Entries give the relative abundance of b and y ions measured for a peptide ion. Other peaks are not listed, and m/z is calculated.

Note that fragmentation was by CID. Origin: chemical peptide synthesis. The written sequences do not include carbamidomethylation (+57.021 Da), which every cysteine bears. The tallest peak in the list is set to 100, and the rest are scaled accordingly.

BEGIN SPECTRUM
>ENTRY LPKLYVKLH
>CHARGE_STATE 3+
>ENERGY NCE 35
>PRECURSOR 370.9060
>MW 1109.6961
# mz,I %,Ion
156.077,2,y(1)
211.144,2,b(2)
269.161,1,y(2)
339.239,1,b(3)
397.256,4,y(3)
450.787,12,y(7)++
478.321,1,b(8)++
496.324,3,y(4)
499.313,100,y(8)++
659.388,2,y(5)
772.472,4,y(6)
END SPECTRUM

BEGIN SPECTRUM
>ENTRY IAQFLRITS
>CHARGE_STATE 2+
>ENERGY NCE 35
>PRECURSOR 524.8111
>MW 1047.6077
# mz,I %,Ion
185.128,9,b(2)
207.098,16,y(2)
313.187,19,b(3)
320.182,4,y(3)
365.224,7,b(6)++
421.766,11,b(7)++
432.751,59,y(7)++
460.255,19,b(4)
468.269,18,y(8)++
472.290,100,b(8)++
476.283,38,y(4)
573.340,15,b(5)
589.367,32,y(5)
729.441,18,b(6)
736.435,57,y(6)
842.525,54,b(7)
864.494,22,y(7)
935.531,9,y(8)
943.572,11,b(8)
END SPECTRUM

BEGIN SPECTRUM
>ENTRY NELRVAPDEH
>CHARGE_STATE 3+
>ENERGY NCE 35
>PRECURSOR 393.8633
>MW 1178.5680
# mz,I %,Ion
156.077,2,y(1)
200.577,1,y(3)++
244.093,18,b(2)
249.103,26,y(4)++
257.143,3,b(4)++
284.622,6,y(5)++
285.119,10,y(2)
306.677,7,b(5)++
334.156,48,y(6)++
342.195,47,b(6)++
357.177,3,b(3)
400.146,2,y(3)
412.206,8,y(7)++
448.235,7,b(8)++
468.749,93,y(8)++
497.199,100,y(4)
513.278,3,b(4)
533.270,18,y(9)++
568.236,4,y(5)
612.346,6,b(5)
667.305,2,y(6)
683.383,6,b(6)
END SPECTRUM

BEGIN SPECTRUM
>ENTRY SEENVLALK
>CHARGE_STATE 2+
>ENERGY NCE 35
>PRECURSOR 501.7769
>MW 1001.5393
# mz,I %,Ion
147.113,2,y(1)
217.082,36,b(2)
260.197,9,y(2)
331.234,26,y(3)
346.124,7,b(3)
393.740,1,y(7)++
444.318,22,y(4)
458.261,2,y(8)++
460.167,3,b(4)
543.386,9,y(5)
559.236,10,b(5)
657.429,21,y(6)
672.320,9,b(6)
743.357,5,b(7)
786.472,100,y(7)
856.441,10,b(8)
END SPECTRUM

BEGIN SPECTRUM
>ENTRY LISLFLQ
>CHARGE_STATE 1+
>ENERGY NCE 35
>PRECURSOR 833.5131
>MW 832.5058
# mz,I %,Ion
260.160,2,y(2)
314.207,4,b(3)
407.229,12,y(3)
427.292,11,b(4)
520.313,11,y(4)
574.360,60,b(5)
687.444,100,b(6)
720.429,1,y(6)
END SPECTRUM

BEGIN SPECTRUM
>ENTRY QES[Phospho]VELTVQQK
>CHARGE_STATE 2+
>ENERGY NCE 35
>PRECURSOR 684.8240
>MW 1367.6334
# mz,I %,Ion
258.108,11,b(2)
275.171,9,y(2)
358.719,2,y(6)++
403.230,28,y(3)
423.240,2,y(7)++
425.107,6,b(3)
472.774,3,y(8)++
502.298,41,y(4)
524.175,3,b(4)
556.273,100,y(9)++
603.346,85,y(5)
620.795,12,y(10)++
653.218,17,b(5)
716.430,48,y(6)
766.302,4,b(6)
845.473,55,y(7)
867.350,3,b(7)
944.541,9,y(8)
966.418,3,b(8)
1094.477,2,b(9)
1111.539,6,y(9)
1222.535,2,b(10)
1240.582,2,y(10)
END SPECTRUM

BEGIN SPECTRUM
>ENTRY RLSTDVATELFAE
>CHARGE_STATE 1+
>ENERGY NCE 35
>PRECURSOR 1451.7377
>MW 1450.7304
# mz,I %,Ion
458.272,4,b(4)
573.299,100,b(5)
672.367,8,b(6)
709.340,1,y(6)
743.405,6,b(7)
844.452,5,b(8)
879.446,2,y(8)
973.495,51,b(9)
1086.579,14,b(10)
1233.647,16,b(11)
1295.637,3,y(12)
1304.684,47,b(12)
END SPECTRUM

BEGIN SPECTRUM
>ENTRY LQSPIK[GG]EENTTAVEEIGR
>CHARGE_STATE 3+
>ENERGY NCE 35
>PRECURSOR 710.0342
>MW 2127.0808
# mz,I %,Ion
232.140,2,y(2)
242.150,10,b(2)
329.182,6,b(3)
345.224,4,y(3)
426.235,1,b(4)
437.735,2,y(8)++
474.267,8,y(4)
520.275,2,b(8)++
539.319,6,b(5)
577.296,1,b(9)++
603.310,23,y(5)
609.802,5,y(11)++
627.820,5,b(10)++
674.323,5,y(12)++
678.344,5,b(11)++
702.378,21,y(6)
763.396,8,b(13)++
773.415,19,y(7)
781.457,4,b(6)
795.392,7,y(13)++
827.918,2,b(14)++
851.934,1,y(14)++
874.463,12,y(8)
892.439,5,b(15)++
900.460,40,y(15)++
910.499,2,b(7)
943.976,100,y(16)++
948.981,4,b(16)++
975.511,3,y(9)
977.492,2,b(17)++
1008.006,2,y(17)++
1039.542,1,b(8)
1089.553,2,y(10)
1153.585,1,b(9)
END SPECTRUM

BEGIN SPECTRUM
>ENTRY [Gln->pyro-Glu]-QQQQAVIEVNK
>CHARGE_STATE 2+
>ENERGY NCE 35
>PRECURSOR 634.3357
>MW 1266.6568
# mz,I %,Ion
240.098,3,b(2)
261.156,16,y(2)
360.224,17,y(3)
368.156,7,b(3)
489.267,98,y(4)
496.215,14,b(4)
514.790,7,y(9)++
567.252,62,b(5)
602.351,100,y(5)
666.321,89,b(6)
701.419,30,y(6)
772.456,19,y(7)
779.405,77,b(7)
900.515,7,y(8)
908.447,20,b(8)
1007.516,31,b(9)
1121.559,10,b(10)
END SPECTRUM

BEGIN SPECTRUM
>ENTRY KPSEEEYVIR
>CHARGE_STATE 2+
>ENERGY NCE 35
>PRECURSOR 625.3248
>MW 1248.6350
# mz,I %,Ion
226.155,18,b(2)
288.203,4,y(2)
387.271,5,y(3)
442.230,3,b(4)
512.751,1,y(8)++
550.335,21,y(4)
561.277,100,y(9)++
571.272,5,b(5)
679.377,18,y(5)
700.315,8,b(6)
808.420,26,y(6)
863.378,3,b(7)
937.463,33,y(7)
962.447,6,b(8)
1024.495,67,y(8)
1075.531,9,b(9)
1121.547,86,y(9)
END SPECTRUM

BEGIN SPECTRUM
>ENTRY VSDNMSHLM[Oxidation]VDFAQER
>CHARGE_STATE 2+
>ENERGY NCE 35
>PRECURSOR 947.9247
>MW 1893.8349
# mz,I %,Ion
432.220,4,y(3)
503.257,16,y(4)
565.752,4,b(10)++
631.303,8,y(10)++
650.326,100,y(5)
740.340,4,y(12)++
765.353,76,y(6)
771.309,12,b(7)
797.361,56,y(13)++
854.875,16,y(14)++
864.421,40,y(7)
884.393,20,b(8)
898.391,20,y(15)++
1011.456,12,y(8)
1031.428,24,b(9)
1124.541,16,y(9)
1130.497,28,b(10)
1245.524,72,b(11)
1261.599,8,y(10)
1348.631,12,y(11)
1392.592,8,b(12)
1463.629,4,b(13)
1720.731,8,b(15)
END SPECTRUM